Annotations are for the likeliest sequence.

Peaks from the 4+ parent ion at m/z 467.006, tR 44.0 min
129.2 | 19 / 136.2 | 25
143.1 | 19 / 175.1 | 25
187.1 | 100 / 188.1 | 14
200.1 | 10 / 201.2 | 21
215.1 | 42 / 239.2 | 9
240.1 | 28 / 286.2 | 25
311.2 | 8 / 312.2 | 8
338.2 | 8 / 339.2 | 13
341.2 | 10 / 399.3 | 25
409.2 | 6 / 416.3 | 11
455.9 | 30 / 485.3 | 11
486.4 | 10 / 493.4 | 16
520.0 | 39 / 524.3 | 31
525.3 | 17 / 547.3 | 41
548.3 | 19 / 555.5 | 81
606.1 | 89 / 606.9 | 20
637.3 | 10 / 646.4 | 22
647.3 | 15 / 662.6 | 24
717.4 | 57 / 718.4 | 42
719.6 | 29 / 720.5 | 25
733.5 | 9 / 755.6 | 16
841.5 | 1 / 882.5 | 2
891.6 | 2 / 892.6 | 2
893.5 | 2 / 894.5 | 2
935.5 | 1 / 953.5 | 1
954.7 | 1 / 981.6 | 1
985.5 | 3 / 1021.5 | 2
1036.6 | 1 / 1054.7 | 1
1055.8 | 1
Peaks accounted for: y1 (175.1), y7++ (455.9), y8++ (520.0), y9++ (555.5), y10++ (606.1), y11++ (662.6), y13++ (755.6), b2++ (129.2), y7-NH3 (893.5), b2-H2O (239.2), b2-NH3 (240.1), b3-H2O (338.2), b3-NH3 (339.2), b4-H2O (409.2), b5-H2O (524.3), b6-H2O (637.3), y6++ or a4 (399.3), y7-NH3 isotope (894.5)
First choice: QQVADLTAQLHELSRR [0.99]
Mods: none; Theoretical neutral mass: 1863.9915 Da; Cleavages seen: 8 of 15; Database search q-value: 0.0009; Organism: Homo sapiens; Measured neutral mass: 1863.995 Da; Residues the ladder does not order: A4-D5, L10-R15

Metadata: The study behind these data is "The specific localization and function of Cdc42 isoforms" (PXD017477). The sample derives from Homo sapiens. Conditions of this sample: strain: HEK; material: cell lysate; extract: GFP-Trap immunoprecipitation, on-bead trypsin/LysC digest; time: 2 days after transfection. Digest: trypsin. MS instrument: Orbitrap Fusion | fragmentation: HCD. The fragment scans are low resolution (about ±0.5 m/z).